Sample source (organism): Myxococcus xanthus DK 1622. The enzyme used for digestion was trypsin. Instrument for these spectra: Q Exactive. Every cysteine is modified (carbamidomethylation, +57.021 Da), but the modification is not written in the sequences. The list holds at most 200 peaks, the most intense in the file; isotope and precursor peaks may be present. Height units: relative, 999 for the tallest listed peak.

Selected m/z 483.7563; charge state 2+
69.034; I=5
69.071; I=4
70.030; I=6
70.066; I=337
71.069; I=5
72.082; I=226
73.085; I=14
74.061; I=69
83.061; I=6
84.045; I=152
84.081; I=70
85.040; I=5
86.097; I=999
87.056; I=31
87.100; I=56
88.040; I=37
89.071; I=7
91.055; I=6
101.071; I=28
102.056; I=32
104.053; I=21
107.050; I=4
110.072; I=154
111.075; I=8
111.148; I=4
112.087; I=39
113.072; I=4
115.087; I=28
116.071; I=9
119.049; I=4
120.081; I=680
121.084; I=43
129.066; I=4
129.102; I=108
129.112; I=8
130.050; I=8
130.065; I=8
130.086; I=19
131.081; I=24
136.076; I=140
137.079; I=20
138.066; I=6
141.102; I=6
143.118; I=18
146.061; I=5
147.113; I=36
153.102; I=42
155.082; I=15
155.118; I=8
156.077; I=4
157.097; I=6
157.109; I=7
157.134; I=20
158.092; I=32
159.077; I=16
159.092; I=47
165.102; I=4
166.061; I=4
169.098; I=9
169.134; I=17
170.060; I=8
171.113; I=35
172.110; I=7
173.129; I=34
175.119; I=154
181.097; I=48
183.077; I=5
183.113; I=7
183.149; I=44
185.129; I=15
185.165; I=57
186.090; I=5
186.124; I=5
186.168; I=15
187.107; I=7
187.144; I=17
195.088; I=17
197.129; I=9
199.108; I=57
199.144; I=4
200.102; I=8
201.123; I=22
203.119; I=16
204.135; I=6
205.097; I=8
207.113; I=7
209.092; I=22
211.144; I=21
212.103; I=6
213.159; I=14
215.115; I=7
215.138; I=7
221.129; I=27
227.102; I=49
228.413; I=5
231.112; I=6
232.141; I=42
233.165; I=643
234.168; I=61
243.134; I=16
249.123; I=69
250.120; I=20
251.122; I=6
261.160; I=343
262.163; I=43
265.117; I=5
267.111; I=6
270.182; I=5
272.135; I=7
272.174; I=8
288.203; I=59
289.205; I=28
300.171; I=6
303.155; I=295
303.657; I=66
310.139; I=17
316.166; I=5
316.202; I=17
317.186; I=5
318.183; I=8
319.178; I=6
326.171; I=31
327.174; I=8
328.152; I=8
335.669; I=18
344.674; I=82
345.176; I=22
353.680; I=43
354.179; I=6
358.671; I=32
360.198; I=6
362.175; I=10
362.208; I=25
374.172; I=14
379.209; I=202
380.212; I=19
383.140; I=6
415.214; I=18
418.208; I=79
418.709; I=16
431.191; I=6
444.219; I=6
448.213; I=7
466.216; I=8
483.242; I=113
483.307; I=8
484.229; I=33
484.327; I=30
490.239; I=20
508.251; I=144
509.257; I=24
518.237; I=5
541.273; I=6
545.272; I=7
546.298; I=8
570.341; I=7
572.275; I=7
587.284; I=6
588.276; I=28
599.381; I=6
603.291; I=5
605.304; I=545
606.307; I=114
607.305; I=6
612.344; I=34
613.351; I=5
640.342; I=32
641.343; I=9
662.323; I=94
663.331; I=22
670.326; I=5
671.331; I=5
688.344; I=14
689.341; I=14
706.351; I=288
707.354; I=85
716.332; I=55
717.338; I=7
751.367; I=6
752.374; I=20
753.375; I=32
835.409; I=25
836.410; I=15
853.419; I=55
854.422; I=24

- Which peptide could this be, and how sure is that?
  LFTPEFGR
Confidence: 0.99

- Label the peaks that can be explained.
  m/z 70.066: immonium P
m/z 71.069: immonium P 13C
m/z 74.061: immonium T
m/z 84.045: immonium E-H2O
m/z 86.097: immonium L/I
m/z 87.100: immonium L/I 13C
m/z 102.056: immonium E
m/z 112.087: immonium R-NH3
m/z 120.081: immonium F
m/z 121.084: immonium F 13C
m/z 129.112: immonium R
m/z 157.109: y1-H2O
m/z 158.092: y1-NH3
m/z 171.113: int TP-CO
m/z 175.119: y1
m/z 181.097: int TP-H2O
m/z 199.108: int TP
m/z 205.097: int FG
m/z 209.092: int PE-H2O
m/z 215.115: y2-NH3
m/z 221.129: int FT-CO
m/z 227.102: int PE
m/z 231.112: int FT-H2O
m/z 232.141: y2
m/z 233.165: a2
m/z 234.168: a2 13C
m/z 249.123: int FT
m/z 261.160: b2
m/z 262.163: b2 13C
m/z 303.155: y5++
m/z 303.657: y5++ 13C
m/z 310.139: int TPE-H2O
m/z 328.152: int TPE
m/z 344.674: y6-H2O++
m/z 345.176: y6-H2O++ 13C
m/z 353.680: y6++
m/z 354.179: y6++ 13C
m/z 362.208: b3
m/z 374.172: int PEF
m/z 379.209: y3
m/z 380.212: y3 13C
m/z 418.208: y7-H2O++
m/z 418.709: y7-H2O++ 13C
m/z 431.191: int PEFG
m/z 490.239: y4-H2O
m/z 508.251: y4
m/z 509.257: y4 13C
m/z 588.276: y5-NH3
m/z 605.304: y5
m/z 606.307: y5 13C
m/z 607.305: y5 13C2
m/z 688.344: y6-H2O
m/z 706.351: y6
m/z 707.354: y6 13C
m/z 835.409: y7-H2O
m/z 836.410: y7-H2O 13C
m/z 853.419: y7
m/z 854.422: y7 13C

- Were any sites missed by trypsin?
  None were missed.